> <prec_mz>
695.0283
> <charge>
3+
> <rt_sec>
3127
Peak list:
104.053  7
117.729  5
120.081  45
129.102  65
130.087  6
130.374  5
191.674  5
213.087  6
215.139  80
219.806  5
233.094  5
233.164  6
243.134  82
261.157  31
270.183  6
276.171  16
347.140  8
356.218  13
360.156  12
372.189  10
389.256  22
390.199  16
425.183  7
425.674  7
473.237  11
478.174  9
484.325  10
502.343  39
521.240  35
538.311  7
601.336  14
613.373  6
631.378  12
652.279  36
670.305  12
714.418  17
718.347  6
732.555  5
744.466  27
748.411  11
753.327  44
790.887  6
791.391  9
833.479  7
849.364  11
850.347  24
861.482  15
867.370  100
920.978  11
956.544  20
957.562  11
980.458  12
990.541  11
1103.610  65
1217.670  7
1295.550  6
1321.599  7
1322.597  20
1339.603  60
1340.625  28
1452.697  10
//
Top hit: LELFKLPDFINTMMENK
Conf.: 0.99
Matched intensity: 79%
Bonds covered: 13 of 16
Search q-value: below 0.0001
Protein: 3-hydroxyacyl-CoA dehydrogenase NAD-binding protein (Celly_2545, F0RIL8)
Position in protein: 279-295
Taxon: Cellulophaga lytica
Neutral mass: 2082.063 Da
Stretches of unproven order: L1-E2, P7-D8, N16-K17
Fragment matches:
261.157 y2
390.199 y3
521.240 y4
652.279 y5
753.327 y6
867.370 y7
980.458 y8
1339.603 y11
670.305 y11^2+
1452.697 y12
790.887 y13^2+
920.978 y15^2+
243.134 b2
356.218 b3
631.378 b5
744.466 b6
956.544 b8
1103.610 b9
129.102 y1-H2O
130.087 y1-NH3
372.189 y3-H2O
849.364 y7-H2O
850.347 y7-NH3
425.183 y7-H2O^2+
425.674 y7-NH3^2+
1321.599 y11-H2O
613.373 b5-H2O
215.139 a2
213.087 int. PD
233.094 int. TM
276.171 int. FK
347.140 int. NTM
360.156 int. PDF
389.256 int. LFK
473.237 int. LPDF
104.053 M immonium
120.081 F immonium
791.391 y13^2+ 13C

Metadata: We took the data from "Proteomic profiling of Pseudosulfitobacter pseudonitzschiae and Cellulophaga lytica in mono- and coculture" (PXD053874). The study's record names Cellulophaga lytica and Pseudosulfitobacter pseudonitzschiae. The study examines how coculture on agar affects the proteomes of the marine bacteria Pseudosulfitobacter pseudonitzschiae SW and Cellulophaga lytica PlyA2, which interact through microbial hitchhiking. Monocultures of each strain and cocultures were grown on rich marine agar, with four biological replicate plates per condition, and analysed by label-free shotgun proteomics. Experimental condition: material: cells from agar colonies; medium: RMAR agar (1.2% agar). Peptides were generated by digestion with trypsin. For these measurements the instrument was Orbitrap Exploris 480 and fragmentation was done by HCD.